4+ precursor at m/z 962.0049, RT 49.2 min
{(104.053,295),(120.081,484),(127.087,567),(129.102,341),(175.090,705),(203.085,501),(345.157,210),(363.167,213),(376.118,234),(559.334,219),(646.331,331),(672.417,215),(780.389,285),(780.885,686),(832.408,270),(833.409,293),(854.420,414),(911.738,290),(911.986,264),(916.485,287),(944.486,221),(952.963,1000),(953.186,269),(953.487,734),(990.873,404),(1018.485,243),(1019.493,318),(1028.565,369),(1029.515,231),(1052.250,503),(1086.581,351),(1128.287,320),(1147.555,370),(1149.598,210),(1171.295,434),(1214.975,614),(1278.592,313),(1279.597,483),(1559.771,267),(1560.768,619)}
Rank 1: AMMEDIAILTGGKCITEDLGIKLENVGIEDLGQAKR
Estimated probability: 90%
Chemical formula: C164H282N44O55S3
Theoretical neutral mass: 3843.9784 Da
Cleavages seen: 11 of 35
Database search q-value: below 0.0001
Taxon: Akkermansia muciniphila
Order not fixed by the main ion series: A1-M2, D5-I6, T10-V26, G27-I28, E29-D30, G32-R36
Peak identities: 175.090 [a2], 1214.975 [y34^3], 1052.250 [y30^3], 203.085 [b2], 1171.295 [y33^3], 990.873 [y28^3], 1028.565 [y29^3], 1086.581 [y10], 1128.287 [y32^3], 104.053 [M immonium], 916.485 [y8], 953.186 [y27^3], 376.118 [int. MED], 559.334 [y5], 672.417 [y6]
Apparently also in the isolation window: QSFPALMQWWAAQNSR (2+, m/z 960.96): 363.167 [b3], 646.331 [y6], 832.408 [y7], 1018.485 [y8]

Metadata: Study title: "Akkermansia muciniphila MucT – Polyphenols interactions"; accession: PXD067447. organism=Akkermansia muciniphila ATCC BAA-835. Conditions of this sample: strain: MucT (ATCC BAA-835); material: cells; medium: basal medium; treatment: vehicle control; time: 12 h. Digest: trypsin. Spectra were recorded on Orbitrap Exploris 480 using HCD fragmentation.